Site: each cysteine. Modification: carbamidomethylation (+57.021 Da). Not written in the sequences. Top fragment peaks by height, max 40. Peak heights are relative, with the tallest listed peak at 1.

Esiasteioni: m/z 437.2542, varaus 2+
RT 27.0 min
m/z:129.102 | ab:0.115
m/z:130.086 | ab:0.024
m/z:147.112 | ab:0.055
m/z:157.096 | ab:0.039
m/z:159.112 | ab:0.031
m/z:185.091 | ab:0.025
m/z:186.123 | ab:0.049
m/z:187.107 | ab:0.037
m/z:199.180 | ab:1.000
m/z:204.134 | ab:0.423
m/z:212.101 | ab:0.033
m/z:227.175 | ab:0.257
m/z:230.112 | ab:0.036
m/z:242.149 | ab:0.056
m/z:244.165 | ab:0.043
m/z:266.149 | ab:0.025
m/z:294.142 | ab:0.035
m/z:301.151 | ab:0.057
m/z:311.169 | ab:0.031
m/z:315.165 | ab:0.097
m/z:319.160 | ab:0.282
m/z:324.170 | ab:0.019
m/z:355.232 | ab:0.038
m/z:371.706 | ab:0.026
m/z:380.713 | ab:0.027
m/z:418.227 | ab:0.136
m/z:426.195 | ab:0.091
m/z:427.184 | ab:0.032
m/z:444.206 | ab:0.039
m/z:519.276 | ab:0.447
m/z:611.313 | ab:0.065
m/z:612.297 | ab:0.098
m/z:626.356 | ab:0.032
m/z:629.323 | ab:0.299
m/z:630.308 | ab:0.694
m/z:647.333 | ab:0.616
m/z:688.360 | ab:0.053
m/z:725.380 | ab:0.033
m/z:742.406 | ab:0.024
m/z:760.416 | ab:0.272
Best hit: LLQTVDGK
How sure: confident
Formula: C38H68N10O13; Calculated monoisotopic mass: 872.4967 Da; Precursor error: -3.3 ppm; Matched intensity: 89%; Cleavages seen: 7 of 7; Organism: Homo sapiens
Peak identities: 129.102: y1-H2O+, 130.086: y1-NH3+, 147.112: y1+, 186.123: y2-H2O+, 187.107: y2-NH3+, 199.180: a2+, 204.134: y2+, 212.101: internal QT-H2O, 227.175: b2+, 230.112: internal QT, 242.149: internal LQ, 301.151: y3-H2O+, 315.165: y6-H2O++, 319.160: y3+, 324.170: y6++, 355.232: b3+, 371.706: y7-H2O++, 380.713: y7++, 418.227: y4+, 444.206: internal QTVD, 519.276: y5+, 629.323: y6-H2O+, 630.308: y6-NH3+, 647.333: y6+, 742.406: y7-H2O+, 760.416: y7+

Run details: The sample originates from Homo sapiens. The spectra were recorded with HCD fragmentation.